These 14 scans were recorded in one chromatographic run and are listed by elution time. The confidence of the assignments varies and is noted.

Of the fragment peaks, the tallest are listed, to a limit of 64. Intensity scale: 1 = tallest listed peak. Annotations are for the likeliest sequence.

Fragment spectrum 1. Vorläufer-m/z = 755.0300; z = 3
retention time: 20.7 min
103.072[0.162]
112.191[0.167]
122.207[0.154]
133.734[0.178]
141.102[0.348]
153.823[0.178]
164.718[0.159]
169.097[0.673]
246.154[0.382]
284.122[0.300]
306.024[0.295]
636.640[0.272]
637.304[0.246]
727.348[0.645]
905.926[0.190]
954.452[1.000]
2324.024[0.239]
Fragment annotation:
mz,ion
727.348,y13 2+
905.926,y17 2+
954.452,y18 2+
284.122,b3
Suggested sequence: DAPAPAASQPSGC[Carbamidomethyl]GKHNSPERK picked at isotope +1
Confidence in the match: weak, 60%
Close rivals: other - weak, 40%

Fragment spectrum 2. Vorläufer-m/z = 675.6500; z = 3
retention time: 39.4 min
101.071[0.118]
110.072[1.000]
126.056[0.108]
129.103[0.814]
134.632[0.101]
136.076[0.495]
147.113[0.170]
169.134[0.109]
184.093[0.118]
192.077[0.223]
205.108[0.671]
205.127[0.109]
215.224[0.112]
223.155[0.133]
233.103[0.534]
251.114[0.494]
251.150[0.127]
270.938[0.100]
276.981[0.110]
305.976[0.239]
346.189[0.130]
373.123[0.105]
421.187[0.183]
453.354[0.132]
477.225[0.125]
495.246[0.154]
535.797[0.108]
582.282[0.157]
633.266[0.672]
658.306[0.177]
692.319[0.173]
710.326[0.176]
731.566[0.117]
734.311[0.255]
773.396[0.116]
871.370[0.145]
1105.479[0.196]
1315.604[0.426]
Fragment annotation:
mz,ion
147.113,y1
421.187,y3
633.266,y5
734.311,y6
871.370,y7
1105.479,y9
1315.604,y11
658.306,y11 2+
251.114,b2
495.246,b4
710.326,b6
129.103,y1-H2O
233.103,b2-H2O
346.189,b3-H2O
477.225,b4-H2O
692.319,b6-H2O
223.155,int HL-CO
251.150,int HL
101.071,Imm-Q
110.072,Imm-H
136.076,Imm-Y
Suggested sequence: [Acetyl]-AHLMSQPLAYHTPDC[Carbamidomethyl]NK
Confidence in the match: strong, 85%
Close rivals: other - very weak, 15%
Formula: C87H133N25O27S2
From protein: Betaine--homocysteine S-methyltransferase 1 (BHMT, Q93088)
Residues: 242-258
Order not shown by the fragments: A1-H2, L3-M4, S5-Q6, P7-L8, A9-Y10, P13-D14, C15-N16

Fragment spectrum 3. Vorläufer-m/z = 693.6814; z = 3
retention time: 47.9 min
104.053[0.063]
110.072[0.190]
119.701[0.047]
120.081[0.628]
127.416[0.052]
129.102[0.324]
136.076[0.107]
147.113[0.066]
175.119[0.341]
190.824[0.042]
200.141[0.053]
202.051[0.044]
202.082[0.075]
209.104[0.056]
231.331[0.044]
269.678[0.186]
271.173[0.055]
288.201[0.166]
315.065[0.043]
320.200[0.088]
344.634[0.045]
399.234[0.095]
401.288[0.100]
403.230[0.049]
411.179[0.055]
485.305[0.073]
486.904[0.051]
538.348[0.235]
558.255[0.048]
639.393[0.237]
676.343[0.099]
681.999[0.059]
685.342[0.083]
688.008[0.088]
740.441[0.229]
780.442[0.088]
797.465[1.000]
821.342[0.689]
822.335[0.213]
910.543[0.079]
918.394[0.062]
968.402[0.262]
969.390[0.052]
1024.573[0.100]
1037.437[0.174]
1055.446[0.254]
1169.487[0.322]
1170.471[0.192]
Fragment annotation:
mz,ion
175.119,y1
288.201,y2
401.288,y3
538.348,y4
269.678,y4 2+
639.393,y5
320.200,y5 2+
740.441,y6
797.465,y7
399.234,y7 2+
910.543,y8
1024.573,y9
821.342,b7
411.179,b7 2+
968.402,b8
1055.446,b9
1169.487,b10
271.173,y2-NH3
780.442,y7-NH3
1037.437,b9-H2O
688.008,p-NH3 3+
202.082,int SN
110.072,Imm-H
120.081,Imm-F
136.076,Imm-Y
Suggested sequence: [Acetyl]-AGSRYEDFSNLGTTHLLR
Confidence in the match: moderate, 80%
Close rivals: other - very weak, 20%

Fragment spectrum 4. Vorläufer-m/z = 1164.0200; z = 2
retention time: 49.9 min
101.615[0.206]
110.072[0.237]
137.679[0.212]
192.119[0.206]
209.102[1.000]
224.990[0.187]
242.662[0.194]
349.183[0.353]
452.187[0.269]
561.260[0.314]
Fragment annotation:
mz,ion
349.183,y3
561.260,y5
209.102,b2
452.187,b4
110.072,Imm-H
Suggested sequence: AHQDFGYFYGSSYVAAPDSSR picked at isotope +2
Confidence in the match: weak, 60%
Close rivals: other - weak, 40%

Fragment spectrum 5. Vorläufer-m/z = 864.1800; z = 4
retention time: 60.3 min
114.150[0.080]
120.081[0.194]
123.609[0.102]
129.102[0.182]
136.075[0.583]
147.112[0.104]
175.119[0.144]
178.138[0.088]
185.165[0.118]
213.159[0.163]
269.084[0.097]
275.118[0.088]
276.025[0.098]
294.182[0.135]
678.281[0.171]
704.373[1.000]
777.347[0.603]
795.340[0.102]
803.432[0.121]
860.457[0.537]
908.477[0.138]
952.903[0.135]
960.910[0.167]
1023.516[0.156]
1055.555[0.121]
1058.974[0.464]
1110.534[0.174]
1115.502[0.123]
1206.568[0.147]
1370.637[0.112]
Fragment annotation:
mz,ion
175.119,y1
704.373,y6
803.432,y7
860.457,y8
1023.516,y9
1110.534,y10
213.159,b2
960.910,b19 2+
1058.974,b21 2+
1115.502,b22 2+
1206.568,b24-H2O 2+
185.165,a2
120.081,Imm-F
136.075,Imm-Y
Suggested sequence: VLMASVGAAC[Carbamidomethyl]HSDHGDQPSPVLLSYGVPFDVAR picked at isotope +1
Confidence in the match: strong, 90%
Close rivals: none
Formula: C151H234N42O47S2
From protein: Selenocysteine lyase (SCLY, Q96I15)
Residues: 379-411
Order not shown by the fragments: V1-L2, M3-S19, P20-V21, P28-A32

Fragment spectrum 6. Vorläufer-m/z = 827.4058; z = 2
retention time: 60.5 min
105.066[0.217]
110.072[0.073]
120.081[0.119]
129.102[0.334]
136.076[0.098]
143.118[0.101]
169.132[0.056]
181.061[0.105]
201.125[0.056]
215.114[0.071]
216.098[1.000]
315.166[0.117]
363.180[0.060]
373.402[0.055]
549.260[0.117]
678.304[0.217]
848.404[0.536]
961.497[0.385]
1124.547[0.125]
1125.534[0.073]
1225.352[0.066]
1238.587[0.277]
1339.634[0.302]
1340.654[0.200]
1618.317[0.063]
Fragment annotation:
mz,ion
363.180,y2
549.260,y3
678.304,y4
848.404,y6
961.497,y7
1124.547,y8
1238.587,y9
1339.634,y10
216.098,b2
315.166,b3
201.125,int VT
136.076,Imm-Y
Suggested sequence: SQVTNYLGIEWM[Carbamidomethyl]R
Confidence in the match: moderate, 70%
Close rivals: other - very weak, 30%

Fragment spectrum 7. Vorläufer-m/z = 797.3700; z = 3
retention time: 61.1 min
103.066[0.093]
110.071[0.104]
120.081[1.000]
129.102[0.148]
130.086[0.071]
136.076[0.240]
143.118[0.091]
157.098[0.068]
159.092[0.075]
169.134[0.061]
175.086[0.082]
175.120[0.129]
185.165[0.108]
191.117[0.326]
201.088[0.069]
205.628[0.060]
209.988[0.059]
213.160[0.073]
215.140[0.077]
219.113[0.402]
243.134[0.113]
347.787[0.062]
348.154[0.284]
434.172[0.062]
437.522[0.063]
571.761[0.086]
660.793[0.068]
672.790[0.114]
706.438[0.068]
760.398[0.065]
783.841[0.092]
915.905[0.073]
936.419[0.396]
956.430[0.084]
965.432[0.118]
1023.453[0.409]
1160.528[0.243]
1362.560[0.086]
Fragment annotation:
mz,ion
175.120,y1
936.419,y7
1023.453,y8
1160.528,y9
783.841,y12 2+
915.905,y14 2+
965.432,y15 2+
219.113,b2
348.154,b3
571.761,y9-H2O 2+
672.790,y10-H2O 2+
956.430,y15-H2O 2+
191.117,a2
185.165,int LV-CO
201.088,int AE
213.160,int LV
215.140,int EL-CO
243.134,int EL
110.071,Imm-H
120.081,Imm-F
136.076,Imm-Y
159.092,Imm-W
Suggested sequence: FAELVYTGFW[Oxidation]HSPEC[Carbamidomethyl]EFVR
Confidence in the match: moderate, 70%
Close rivals: other - very weak, 30%

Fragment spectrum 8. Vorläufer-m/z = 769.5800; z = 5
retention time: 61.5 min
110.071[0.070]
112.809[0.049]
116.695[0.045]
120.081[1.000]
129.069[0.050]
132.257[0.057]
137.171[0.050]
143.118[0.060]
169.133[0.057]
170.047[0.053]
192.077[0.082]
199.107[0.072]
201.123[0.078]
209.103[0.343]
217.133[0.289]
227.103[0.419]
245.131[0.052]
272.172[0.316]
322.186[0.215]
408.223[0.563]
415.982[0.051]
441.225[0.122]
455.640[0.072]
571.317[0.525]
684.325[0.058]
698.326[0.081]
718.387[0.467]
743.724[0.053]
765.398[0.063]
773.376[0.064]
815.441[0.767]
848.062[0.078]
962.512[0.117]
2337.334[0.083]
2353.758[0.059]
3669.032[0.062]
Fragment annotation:
mz,ion
272.172,y2
571.317,y5
718.387,y6
815.441,y7
408.223,y7 2+
962.512,y8
765.398,y13 2+
209.103,b2
322.186,b3
199.107,int TP
227.103,int PE
110.071,Imm-H
120.081,Imm-F
Suggested sequence: AHLM[Oxidation]SQPLAYHTPDC[Carbamidomethyl]NKQGFIDLPEFPFGLEPR picked at isotope +2
Confidence in the match: moderate, 75%
Close rivals: AHLM[Oxidation]SQPLAYHTPDC[Carbamidomethyl]N[Deamidated]KQGFIDLPEFPFGLEPR picked at isotope +1 - very weak, 5%; other - very weak, 20%
The extra dalton could be deamidation or an isotope peak.
From protein: Betaine--homocysteine S-methyltransferase 1 (BHMT, Q93088)
Residues: 242-274

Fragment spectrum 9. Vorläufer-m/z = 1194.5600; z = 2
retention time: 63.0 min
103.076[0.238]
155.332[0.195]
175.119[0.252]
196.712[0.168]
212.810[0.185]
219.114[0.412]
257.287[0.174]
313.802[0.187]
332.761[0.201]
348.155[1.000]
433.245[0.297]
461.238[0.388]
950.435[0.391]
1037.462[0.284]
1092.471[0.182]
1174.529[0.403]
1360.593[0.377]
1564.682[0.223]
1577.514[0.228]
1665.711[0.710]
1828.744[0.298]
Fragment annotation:
mz,ion
175.119,y1
950.435,y7
1037.462,y8
1174.529,y9
1360.593,y10
1564.682,y12
219.114,b2
348.155,b3
461.238,b4
433.245,a4
Suggested sequence: FAELVYTGFWHSPE[Methyl]C[Carbamidomethyl]EFVR
Confidence in the match: weak, 45%
Close rivals: FAELVYTGFWHSPEC[Carbamidomethyl]E[Methyl]FVR - weak, 45%; other - very weak, 10%
Same sequence; the site is what is uncertain.
From protein: Argininosuccinate synthase (ASS1, P00966)
Residues: 317-335

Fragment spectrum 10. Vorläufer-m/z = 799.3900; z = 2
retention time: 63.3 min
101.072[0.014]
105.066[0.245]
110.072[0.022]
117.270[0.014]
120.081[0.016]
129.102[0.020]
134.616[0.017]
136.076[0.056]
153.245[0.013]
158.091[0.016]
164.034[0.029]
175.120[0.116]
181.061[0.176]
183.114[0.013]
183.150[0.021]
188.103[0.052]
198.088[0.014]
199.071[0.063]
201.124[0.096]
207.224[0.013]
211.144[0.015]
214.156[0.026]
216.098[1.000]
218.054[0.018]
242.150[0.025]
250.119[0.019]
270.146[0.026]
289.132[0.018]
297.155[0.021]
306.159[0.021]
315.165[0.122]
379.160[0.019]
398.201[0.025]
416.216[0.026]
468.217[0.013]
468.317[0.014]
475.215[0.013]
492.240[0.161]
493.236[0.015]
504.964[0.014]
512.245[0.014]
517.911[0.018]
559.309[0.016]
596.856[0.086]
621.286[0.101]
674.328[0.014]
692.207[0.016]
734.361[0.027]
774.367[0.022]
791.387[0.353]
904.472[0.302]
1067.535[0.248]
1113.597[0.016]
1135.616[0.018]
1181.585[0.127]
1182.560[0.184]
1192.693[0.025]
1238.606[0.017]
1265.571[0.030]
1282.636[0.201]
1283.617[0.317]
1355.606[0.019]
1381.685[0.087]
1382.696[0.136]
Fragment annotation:
mz,ion
175.120,y1
306.159,y2
492.240,y3
621.286,y4
734.361,y5
791.387,y6
904.472,y7
1067.535,y8
1181.585,y9
1282.636,y10
1381.685,y11
216.098,b2
315.165,b3
416.216,b4
158.091,y1-NH3
289.132,y2-NH3
475.215,y3-NH3
774.367,y6-NH3
198.088,b2-H2O
199.071,b2-NH3
297.155,b3-H2O
398.201,b4-H2O
512.245,b5-H2O
188.103,a2
183.114,int VT-H2O
201.124,int VT
379.160,int TNY
101.072,Imm-Q
136.076,Imm-Y
1382.696,y11 13C
Suggested sequence: SQVTNYLGIEWMR picked at isotope +1
Confidence in the match: moderate, 65%
Close rivals: SQVTN[Deamidated]YLGIEWMR - very weak, 25%
The extra dalton could be deamidation or an isotope peak.
From protein: Glycine amidinotransferase, mitochondrial (GATM, P50440)
Residues: 270-282

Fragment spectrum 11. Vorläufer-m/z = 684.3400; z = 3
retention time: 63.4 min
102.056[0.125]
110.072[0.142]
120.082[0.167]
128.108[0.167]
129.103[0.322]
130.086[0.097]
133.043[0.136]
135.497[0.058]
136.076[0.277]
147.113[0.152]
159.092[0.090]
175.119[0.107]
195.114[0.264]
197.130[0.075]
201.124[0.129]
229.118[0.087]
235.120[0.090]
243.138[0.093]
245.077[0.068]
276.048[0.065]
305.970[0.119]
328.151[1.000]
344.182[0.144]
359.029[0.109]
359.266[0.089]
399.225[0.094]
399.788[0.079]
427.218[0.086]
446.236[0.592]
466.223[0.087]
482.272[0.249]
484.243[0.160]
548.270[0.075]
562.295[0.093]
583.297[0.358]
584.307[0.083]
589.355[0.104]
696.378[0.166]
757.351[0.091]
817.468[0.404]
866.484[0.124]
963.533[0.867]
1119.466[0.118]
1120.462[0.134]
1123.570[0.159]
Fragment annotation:
mz,ion
175.119,y1
446.236,y4
583.297,y5
696.378,y6
866.484,y8
963.533,y9
482.272,y9 2+
1123.570,y10
328.151,b3
427.218,b4
484.243,b5
195.114,b2-H2O
128.108,a1
399.225,a4
235.120,int HP
102.056,Imm-E
110.072,Imm-H
133.043,Imm-C(cam)
Suggested sequence: [Acetyl]-LGDVGMAELC[Carbamidomethyl]PGLLHPSSR
Confidence in the match: strong, 90%
Close rivals: none
Formula: C87H143N25O28S2
From protein: Ribonuclease inhibitor (RNH1, P13489)
Residues: 239-257
Order not shown by the fragments: L1-D3, M6-L9, G12-L13, P16-S18

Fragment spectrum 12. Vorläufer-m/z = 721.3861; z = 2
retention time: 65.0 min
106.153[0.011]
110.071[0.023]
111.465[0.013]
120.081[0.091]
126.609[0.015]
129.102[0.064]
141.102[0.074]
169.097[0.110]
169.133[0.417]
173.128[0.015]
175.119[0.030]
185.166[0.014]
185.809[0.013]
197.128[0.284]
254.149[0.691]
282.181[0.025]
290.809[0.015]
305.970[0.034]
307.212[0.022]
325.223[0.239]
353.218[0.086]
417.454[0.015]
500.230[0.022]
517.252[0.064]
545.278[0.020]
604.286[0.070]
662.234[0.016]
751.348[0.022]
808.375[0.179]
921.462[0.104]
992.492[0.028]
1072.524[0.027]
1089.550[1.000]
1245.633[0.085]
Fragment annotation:
mz,ion
175.119,y1
517.252,y4
604.286,y5
751.348,y6
808.375,y7
921.462,y8
992.492,y9
1089.550,y10
545.278,y10 2+
1245.633,y12
197.128,b2
254.149,b3
353.218,b4
500.230,y4-NH3
1072.524,y10-NH3
169.133,a2
325.223,a4
141.102,int PA-CO
169.097,int PA
282.181,int PAL
120.081,Imm-F
Suggested sequence: [Delta:H(2)C(2)]-AVGVPALGFSPMNR
Confidence in the match: strong, 85%
Close rivals: other - very weak, 15%
From protein: Aminoacylase-1 (ACY1, Q03154)
Residues: 354-367
Order not shown by the fragments: A1-V2, P11-N13

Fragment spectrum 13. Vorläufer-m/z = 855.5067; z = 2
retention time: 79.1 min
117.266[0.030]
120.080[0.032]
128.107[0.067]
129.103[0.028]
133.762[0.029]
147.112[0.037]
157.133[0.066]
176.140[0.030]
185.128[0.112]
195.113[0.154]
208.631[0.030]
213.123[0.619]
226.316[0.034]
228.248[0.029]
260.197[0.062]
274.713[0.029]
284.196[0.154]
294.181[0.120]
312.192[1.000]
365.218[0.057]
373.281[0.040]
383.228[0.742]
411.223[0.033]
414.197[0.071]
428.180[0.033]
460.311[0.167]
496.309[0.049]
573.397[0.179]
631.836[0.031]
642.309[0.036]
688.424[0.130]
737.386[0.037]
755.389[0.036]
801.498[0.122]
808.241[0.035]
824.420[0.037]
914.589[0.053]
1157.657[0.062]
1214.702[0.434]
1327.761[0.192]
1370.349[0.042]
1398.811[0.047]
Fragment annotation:
mz,ion
147.112,y1
260.197,y2
373.281,y3
460.311,y4
573.397,y5
688.424,y6
801.498,y7
914.589,y8
1157.657,y10
1214.702,y11
1327.761,y12
1398.811,y13
213.123,b2
312.192,b3
383.228,b4
496.309,b5
129.103,y1-H2O
195.113,b2-H2O
294.181,b3-H2O
365.218,b4-H2O
128.107,a1
185.128,a2
284.196,a3
414.197,int IGDQ
Suggested sequence: [Acetyl]-IGVAIGDQILDLSIIK
Confidence in the match: strong, 85%
Close rivals: other - very weak, 15%
Formula: C78H136N18O24
From protein: Fumarylacetoacetase (FAH, P16930)
Residues: 32-47
Order not shown by the fragments: I1-G2, D7-Q8

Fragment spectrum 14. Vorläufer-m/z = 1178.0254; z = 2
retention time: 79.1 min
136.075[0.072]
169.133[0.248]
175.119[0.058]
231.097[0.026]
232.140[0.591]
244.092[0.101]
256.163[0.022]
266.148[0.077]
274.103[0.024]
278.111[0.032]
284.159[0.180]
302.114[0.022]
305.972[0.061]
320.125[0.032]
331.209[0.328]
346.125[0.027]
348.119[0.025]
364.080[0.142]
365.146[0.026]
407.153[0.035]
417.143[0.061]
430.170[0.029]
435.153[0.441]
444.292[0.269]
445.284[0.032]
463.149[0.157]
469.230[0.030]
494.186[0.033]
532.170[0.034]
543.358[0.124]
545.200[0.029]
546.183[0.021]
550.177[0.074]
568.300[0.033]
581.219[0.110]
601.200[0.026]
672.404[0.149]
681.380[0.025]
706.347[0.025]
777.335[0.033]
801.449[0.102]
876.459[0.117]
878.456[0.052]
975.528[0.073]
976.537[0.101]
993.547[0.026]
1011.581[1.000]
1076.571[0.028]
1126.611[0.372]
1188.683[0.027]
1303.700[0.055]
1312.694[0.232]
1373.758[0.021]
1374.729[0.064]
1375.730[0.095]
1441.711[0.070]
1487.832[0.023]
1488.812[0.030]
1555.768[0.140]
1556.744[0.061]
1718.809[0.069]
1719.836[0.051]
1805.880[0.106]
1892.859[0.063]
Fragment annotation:
mz,ion
175.119,y1
232.140,y2
331.209,y3
444.292,y4
543.358,y5
672.404,y6
801.449,y7
1011.581,y9
1126.611,y10
1312.694,y11
1441.711,y12
1555.768,y13
1718.809,y14
1805.880,y15
364.080,b3
463.149,b4
550.177,b5
532.170,b5-H2O
435.153,a4
244.092,int NE
266.148,int PVS-H2O
278.111,int YN
284.159,int PVS
302.114,int WD
348.119,int C[Trioxidation]PV
365.146,int SYN
407.153,int YNE
430.170,int NEW
469.230,int PLEE
494.186,int SYNE
545.200,int NEWD
568.300,int PLEEV
681.380,int PLEEVI
136.075,Imm-Y
Suggested sequence: DC[Trioxidation]PVSSYNEWDPLEEVIVGR
Confidence in the match: strong, 85%
Close rivals: other - very weak, 15%
Formula: C101H151N25O38S
From protein: Glycine amidinotransferase, mitochondrial (GATM, P50440)
Residues: 63-82
Order not shown by the fragments: D1-P3, P12-L13

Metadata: Species of origin: Homo sapiens. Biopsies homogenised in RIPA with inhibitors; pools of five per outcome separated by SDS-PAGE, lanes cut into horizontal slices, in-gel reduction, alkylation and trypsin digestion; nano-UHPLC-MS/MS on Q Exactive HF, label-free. Sample details: run type: fraction series; material: kidney cortex biopsy, pooled; fraction: gel slice 14. The peptides come from proteins digested with trypsin. The peptides were measured on Q Exactive HF.